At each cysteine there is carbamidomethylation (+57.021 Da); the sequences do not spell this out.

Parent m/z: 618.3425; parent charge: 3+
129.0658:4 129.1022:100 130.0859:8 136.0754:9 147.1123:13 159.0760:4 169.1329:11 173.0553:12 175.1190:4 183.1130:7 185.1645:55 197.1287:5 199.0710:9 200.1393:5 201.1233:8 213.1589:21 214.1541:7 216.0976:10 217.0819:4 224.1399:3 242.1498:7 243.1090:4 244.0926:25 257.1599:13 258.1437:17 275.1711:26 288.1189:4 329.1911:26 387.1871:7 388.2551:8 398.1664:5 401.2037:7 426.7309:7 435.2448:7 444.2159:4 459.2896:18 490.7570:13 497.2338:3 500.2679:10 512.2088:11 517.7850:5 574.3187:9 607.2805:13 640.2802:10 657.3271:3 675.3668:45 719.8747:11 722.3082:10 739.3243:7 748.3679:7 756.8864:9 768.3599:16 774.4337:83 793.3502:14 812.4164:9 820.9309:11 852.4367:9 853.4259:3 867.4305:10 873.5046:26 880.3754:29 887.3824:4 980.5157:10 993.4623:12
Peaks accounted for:
ion	m/z
y1-H2O	129.1022
y1-NH3	130.0859
y1	147.1123
internal VT-H2O	183.1130
a2	185.1645
internal TD-H2O	199.0710
internal VT	201.1233
b2	213.1589
internal IQ-CO	214.1541
internal NE-CO	216.0976
internal TD	217.0819
internal IQ	242.1498
internal NQ	243.1090
internal NE	244.0926
y2-H2O	257.1599
y2-NH3	258.1437
y2	275.1711
internal TDA	288.1189
internal VTDA	387.1871
y3	388.2551
internal PGNE	398.1664
internal TDAI	401.2037
b8++	426.7309
y4	459.2896
b9++	490.7570
internal PGNEN	512.2088
y5	574.3187
y6	675.3668
y14-NH3++	748.3679
y14++	756.8864
y7	774.4337
y15-NH3++	812.4164
y15++	820.9309
y8	873.5046
b9	980.5157
Assignment: LVKPGNENQVVTDAIQK (confidence 99%)
Formula: C80H137N23O27
Monoisotopic mass: 1852.0054 Da
Neutral mass: 1852.006 Da

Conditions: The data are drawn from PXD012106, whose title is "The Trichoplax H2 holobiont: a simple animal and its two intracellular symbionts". organism=Trichoplax sp. H2. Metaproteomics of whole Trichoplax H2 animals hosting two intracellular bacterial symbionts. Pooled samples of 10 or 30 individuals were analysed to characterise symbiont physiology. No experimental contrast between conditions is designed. Sample conditions: material: whole animals. The protease used was trypsin. Instrument: Q Exactive; fragmentation: HCD.